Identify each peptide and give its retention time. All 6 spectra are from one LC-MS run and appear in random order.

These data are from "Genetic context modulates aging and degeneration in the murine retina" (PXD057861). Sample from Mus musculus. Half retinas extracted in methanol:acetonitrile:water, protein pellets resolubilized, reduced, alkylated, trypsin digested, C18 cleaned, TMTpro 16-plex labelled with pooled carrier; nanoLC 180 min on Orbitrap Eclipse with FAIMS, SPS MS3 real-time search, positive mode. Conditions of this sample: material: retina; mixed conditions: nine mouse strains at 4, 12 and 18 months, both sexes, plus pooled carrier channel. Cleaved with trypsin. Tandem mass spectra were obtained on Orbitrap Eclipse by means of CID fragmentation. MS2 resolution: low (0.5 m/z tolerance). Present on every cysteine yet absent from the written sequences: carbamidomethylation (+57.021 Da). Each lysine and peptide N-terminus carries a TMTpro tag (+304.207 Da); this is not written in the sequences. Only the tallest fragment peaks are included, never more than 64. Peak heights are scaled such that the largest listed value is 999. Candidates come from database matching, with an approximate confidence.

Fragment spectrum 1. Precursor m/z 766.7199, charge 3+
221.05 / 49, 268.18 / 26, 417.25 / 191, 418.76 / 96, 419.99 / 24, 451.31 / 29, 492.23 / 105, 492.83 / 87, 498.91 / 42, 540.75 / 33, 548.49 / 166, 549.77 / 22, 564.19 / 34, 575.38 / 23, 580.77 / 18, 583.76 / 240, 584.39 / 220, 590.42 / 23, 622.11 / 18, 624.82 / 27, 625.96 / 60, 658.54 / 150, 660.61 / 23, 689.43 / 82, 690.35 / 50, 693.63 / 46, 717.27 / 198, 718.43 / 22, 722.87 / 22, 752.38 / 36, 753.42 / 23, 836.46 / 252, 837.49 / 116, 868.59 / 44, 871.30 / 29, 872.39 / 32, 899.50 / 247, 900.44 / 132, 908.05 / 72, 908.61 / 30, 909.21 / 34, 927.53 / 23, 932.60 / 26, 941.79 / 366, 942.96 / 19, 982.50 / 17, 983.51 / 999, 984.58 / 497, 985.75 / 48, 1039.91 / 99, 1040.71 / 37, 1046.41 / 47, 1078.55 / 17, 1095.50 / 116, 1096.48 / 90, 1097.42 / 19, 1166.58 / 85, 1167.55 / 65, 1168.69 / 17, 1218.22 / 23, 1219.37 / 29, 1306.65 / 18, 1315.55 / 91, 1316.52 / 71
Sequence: AVDVFFPPEAQNDFPVAM - 0.99
Peak identities:
y2 221.05
y4 417.25
y5 564.19
y12 1315.55
b3 590.42
b4 689.43
b5 836.46
b5(2+) 418.76
b6 983.51
b6(2+) 492.23
b9 1306.65
b14(2+) 941.79
b16(2+) 1039.91
b14-H2O(2+) 932.60
b5 M+1 837.49
b6 M+1 984.58
y12 M+1 1316.52
Eluted at 152.3 min

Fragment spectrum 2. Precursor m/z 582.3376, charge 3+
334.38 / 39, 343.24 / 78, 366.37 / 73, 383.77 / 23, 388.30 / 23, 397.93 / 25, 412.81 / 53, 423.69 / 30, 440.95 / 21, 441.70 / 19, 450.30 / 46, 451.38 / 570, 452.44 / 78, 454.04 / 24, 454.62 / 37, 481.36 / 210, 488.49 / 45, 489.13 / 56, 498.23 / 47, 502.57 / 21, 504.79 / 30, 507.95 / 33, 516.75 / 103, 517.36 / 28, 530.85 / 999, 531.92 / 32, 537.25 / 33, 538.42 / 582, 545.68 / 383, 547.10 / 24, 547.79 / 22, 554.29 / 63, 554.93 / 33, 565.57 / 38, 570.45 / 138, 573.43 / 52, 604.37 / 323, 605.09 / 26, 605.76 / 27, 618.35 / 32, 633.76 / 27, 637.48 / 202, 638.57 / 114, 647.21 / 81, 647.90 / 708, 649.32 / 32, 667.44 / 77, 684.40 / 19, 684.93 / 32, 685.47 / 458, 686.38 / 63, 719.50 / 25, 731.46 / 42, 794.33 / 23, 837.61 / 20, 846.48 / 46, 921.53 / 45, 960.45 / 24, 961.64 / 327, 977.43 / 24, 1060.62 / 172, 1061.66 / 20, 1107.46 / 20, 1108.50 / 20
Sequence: LEALDDVFSK - 0.99
Peak identities:
y1 451.38
y2 538.42
y3 685.47
y5(2+) 450.30
y6(2+) 507.95
b3 618.35
b4 731.46
b5 846.48
b6 961.64
b6(2+) 481.36
b7 1060.62
b7(2+) 530.85
b8(2+) 604.37
b9(2+) 647.90
y3-H2O 667.44
y1 M+1 452.44
y3 M+1 686.38
b7 M+1 1061.66
Eluted at 114.2 min

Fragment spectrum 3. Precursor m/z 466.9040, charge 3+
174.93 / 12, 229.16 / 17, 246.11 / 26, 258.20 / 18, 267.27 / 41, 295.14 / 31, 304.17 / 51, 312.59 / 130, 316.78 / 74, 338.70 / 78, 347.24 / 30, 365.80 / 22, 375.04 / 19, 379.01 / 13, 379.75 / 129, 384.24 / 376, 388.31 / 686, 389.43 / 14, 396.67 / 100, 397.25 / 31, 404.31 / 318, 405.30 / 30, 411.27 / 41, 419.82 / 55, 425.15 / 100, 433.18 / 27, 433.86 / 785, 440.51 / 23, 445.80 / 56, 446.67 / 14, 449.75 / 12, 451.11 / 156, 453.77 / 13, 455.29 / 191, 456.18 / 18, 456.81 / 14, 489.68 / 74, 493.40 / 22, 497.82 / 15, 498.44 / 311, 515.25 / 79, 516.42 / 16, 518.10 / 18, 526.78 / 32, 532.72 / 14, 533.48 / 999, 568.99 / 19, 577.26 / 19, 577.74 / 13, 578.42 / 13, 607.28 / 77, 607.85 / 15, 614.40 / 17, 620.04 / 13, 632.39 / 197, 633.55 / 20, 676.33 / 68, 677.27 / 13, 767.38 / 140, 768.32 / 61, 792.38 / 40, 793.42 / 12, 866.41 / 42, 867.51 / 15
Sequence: STNCVEGTAR - 0.99
Peak identities:
y2 246.11
y3 347.24
y4 404.31
y5 533.48
y5(2+) 267.27
y6 632.39
y6(2+) 316.78
y7 792.38
y7(2+) 396.67
b2 493.40
b3 607.28
b4 767.38
b4(2+) 384.24
b5 866.41
b5(2+) 433.86
b6(2+) 498.44
b7(2+) 526.78
y5-H2O 515.25
b5-H2O(2+) or b5-NH3(2+) 425.15
y4 M+1 405.30
y5-H2O M+1 516.42
y6 M+1 633.55
b4 M+1 768.32
y7 M+1 793.42
b5 M+1 867.51
Eluted at 27.9 min

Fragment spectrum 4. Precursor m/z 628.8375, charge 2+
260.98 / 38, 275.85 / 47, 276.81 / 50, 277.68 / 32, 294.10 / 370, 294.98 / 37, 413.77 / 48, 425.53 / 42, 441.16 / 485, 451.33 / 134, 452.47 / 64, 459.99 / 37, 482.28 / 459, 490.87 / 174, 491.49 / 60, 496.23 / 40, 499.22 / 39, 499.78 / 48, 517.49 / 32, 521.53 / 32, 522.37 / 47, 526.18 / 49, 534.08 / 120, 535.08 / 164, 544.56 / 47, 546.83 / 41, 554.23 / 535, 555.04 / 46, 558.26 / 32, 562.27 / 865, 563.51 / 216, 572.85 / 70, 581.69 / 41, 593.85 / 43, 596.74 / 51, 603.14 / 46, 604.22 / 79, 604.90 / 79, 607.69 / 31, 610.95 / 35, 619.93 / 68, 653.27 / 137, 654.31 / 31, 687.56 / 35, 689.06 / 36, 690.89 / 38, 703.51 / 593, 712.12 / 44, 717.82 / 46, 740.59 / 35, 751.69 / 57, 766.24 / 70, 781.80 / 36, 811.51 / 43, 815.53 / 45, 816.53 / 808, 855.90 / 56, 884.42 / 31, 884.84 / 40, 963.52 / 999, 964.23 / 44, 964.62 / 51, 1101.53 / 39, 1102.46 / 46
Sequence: WLVLFCD - 0.98
Peak identities:
y2 294.10
y3 441.16
y4 554.23
y5 653.27
y6 766.24
b1 491.49
b3 703.51
b4 816.53
b5 963.52
y4 M+1 555.04
y5 M+1 654.31
Eluted at 152.3 min

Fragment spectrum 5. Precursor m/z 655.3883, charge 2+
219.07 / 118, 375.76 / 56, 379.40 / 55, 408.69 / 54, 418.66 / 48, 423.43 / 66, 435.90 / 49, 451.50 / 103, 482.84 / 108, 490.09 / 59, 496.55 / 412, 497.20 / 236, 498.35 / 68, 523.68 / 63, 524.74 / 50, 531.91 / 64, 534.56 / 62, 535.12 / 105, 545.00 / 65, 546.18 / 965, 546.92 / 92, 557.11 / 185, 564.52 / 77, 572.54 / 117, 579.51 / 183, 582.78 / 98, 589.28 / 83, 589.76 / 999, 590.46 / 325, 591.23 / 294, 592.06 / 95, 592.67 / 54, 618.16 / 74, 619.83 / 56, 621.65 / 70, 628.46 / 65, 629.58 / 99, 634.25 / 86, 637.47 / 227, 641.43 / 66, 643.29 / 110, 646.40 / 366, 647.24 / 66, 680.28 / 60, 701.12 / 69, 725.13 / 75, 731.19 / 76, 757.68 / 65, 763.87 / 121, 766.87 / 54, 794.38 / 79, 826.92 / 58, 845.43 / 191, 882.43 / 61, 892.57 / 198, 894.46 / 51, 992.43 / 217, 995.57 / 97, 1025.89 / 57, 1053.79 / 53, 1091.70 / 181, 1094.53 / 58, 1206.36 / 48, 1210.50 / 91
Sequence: IEALGGFVSL - 0.99
Peak identities:
y2 219.07
y6 579.51
y9 892.57
b6 845.43
b7 992.43
b8 1091.70
a3 590.46
parent-H2O(2+) 646.40
Eluted at 140.4 min

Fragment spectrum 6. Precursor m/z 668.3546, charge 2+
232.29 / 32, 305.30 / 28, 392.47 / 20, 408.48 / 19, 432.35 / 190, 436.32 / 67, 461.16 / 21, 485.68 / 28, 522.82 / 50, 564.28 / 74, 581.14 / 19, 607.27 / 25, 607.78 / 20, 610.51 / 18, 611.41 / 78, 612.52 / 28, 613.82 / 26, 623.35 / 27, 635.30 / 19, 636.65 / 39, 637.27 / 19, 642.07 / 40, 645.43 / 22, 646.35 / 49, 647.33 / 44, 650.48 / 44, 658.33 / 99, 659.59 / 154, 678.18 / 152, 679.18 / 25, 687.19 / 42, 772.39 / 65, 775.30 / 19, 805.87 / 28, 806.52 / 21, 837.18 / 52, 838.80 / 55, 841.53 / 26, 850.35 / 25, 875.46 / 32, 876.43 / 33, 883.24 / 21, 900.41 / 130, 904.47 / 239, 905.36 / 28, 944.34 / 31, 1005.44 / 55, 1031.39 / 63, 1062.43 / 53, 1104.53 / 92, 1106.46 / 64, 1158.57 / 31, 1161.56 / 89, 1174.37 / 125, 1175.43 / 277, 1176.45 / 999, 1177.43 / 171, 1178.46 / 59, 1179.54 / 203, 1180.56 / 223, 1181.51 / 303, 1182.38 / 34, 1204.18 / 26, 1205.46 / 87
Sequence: MQNPETGVR - 0.99
Peak identities:
y4 432.35
y6 658.33
y7 772.39
y8 900.41
b1 436.32
b2 564.28
b3 678.18
b4 775.30
b5 904.47
b6 1005.44
b7 1062.43
b8 1161.56
a3 650.48
a5 876.43
parent-H2O(2+) 659.59
b3 M+1 679.18
b5 M+1 905.36
Eluted at 39.9 min